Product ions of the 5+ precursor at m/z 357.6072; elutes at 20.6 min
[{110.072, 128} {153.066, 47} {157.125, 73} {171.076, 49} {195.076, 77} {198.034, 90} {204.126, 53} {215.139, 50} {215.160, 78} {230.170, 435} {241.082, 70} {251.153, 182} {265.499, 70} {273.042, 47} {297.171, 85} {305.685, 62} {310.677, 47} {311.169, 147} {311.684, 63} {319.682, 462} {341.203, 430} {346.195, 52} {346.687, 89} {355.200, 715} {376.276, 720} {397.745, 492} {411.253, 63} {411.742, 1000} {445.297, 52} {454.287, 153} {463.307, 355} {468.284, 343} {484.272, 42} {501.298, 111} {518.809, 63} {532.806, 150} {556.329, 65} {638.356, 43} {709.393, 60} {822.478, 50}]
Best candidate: (+229.16)-RDHALLEEQSK(+229.16) [99%]
Precursor error: +0.1 ppm | Share of listed intensity explained: 70% | Cleavages seen: 8 of 10 | Protein: Alpha-actinin-4 (ACTN4, O43707) | Species: Homo sapiens | Neutral mass: 1783.000 Da
Assignments:
| m/z | ion |
|---|---|
| 376.276 | y1 |
| 463.307 | y2 |
| 501.298 | b2 |
| 251.153 | b2++ |
| 638.356 | b3 |
| 319.682 | b3++ |
| 709.393 | b4 |
| 355.200 | b4++ |
| 822.478 | b5 |
| 411.742 | b5++ |
| 468.284 | b6++ |
| 532.806 | b7++ |
| 445.297 | y2-H2O |
| 484.272 | b2-NH3 |
| 310.677 | b3-H2O++ |
| 311.169 | b3-NH3++ |
| 346.195 | b4-H2O++ |
| 346.687 | b4-NH3++ |
| 110.072 | immonium H |
| 230.170 | tag ion |

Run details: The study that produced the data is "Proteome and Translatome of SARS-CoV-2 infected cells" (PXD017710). Organism: Homo sapiens. Recorded for this sample: run type: fraction series; material: cells; fraction: 2. The sample was digested using trypsin. For these measurements the instrument was Q Exactive HF and fragmentation was done by HCD.